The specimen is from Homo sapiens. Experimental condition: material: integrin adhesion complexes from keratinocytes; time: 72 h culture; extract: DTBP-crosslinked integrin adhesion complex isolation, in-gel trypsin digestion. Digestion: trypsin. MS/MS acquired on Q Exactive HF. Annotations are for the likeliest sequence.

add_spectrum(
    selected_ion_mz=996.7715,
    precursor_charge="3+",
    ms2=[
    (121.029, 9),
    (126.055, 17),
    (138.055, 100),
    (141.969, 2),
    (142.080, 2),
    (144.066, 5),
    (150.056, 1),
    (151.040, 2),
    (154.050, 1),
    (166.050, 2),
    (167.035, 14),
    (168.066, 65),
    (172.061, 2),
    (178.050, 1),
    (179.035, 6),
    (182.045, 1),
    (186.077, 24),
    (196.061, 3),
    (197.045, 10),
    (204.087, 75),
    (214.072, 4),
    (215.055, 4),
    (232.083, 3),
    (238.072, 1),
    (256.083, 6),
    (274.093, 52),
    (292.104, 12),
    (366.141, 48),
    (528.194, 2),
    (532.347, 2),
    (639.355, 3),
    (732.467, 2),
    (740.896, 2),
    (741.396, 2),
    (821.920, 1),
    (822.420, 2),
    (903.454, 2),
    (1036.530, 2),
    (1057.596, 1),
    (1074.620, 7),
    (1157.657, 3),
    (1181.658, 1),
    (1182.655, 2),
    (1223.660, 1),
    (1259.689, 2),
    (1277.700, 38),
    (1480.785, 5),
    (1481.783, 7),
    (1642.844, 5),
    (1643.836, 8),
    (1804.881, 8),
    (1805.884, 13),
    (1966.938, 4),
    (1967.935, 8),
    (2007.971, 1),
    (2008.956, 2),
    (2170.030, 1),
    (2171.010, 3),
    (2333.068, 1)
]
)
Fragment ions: 532.347 [y5]; 732.467 [y7 +TV]; 138.055 [HexNAc fragment]; 144.066 [HexNAc fragment]; 168.066 [HexNAc-2H2O]; 186.077 [HexNAc-H2O]; 204.087 [HexNAc]; 274.093 [NeuAc-H2O]; 292.104 [NeuAc]; 366.141 [HexHexNAc]; 528.194 [Hex2HexNAc]; 639.355 [Y1(2+)]; 740.896 [Y2(2+)]; 821.920 [Y3(2+)]; 1074.620 [Y0]; 1277.700 [Y1]; 1480.785 [Y2]; 1642.844 [Y3]; 1804.881 [Y4]; 1966.938 [Y5]; 741.396 [Y2(2+) iso1]; 822.420 [Y3(2+) iso1]; 1481.783 [Y2 iso1]; 1643.836 [Y3 iso1]; 1805.884 [Y4 iso1]; 1967.935 [Y5 iso1]
Interpretation: LN[+1913.6770]DTVGVTKK
Estimated probability: 90%
Modifications: an N-glycan of composition HexNAc4Hex5NeuAc1 on N2 | Chemical formula: C119H202N18O69 | Mass error: +2.5 ppm | Intensity explained: 82% | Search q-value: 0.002 | Protein match: Laminin subunit alpha-3 (LAMA3, Q16787) | Taxon: Homo sapiens | Precursor neutral mass: 2987.293 Da